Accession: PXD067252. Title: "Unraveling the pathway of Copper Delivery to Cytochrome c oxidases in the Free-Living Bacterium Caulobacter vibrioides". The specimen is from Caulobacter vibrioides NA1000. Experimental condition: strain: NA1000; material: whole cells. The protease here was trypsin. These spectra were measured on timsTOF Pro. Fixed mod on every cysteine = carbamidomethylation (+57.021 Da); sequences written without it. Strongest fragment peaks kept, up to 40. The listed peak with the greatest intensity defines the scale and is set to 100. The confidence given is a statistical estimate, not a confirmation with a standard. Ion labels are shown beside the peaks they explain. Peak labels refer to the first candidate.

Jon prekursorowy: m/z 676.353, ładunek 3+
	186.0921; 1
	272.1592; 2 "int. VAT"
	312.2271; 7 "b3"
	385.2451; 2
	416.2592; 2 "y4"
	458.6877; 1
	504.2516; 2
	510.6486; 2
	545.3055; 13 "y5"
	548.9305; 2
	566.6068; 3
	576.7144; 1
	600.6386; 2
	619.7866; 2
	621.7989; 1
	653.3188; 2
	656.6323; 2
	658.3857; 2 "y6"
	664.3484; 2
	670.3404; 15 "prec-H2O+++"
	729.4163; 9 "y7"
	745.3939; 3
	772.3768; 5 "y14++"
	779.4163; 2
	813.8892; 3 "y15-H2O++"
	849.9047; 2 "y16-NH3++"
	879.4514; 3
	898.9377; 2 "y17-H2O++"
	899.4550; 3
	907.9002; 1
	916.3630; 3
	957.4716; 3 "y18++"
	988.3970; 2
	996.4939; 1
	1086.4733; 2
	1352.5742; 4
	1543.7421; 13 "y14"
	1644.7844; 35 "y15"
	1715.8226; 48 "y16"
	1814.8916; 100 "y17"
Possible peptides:
* LVVATSDRPEDDAIEAAVR (prob. 99%)
Monoisotopic mass: 2026.0331 Da
Share of listed intensity explained: 84%
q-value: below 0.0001
Species: Caulobacter vibrioides
Neutral mass: 2026.037 Da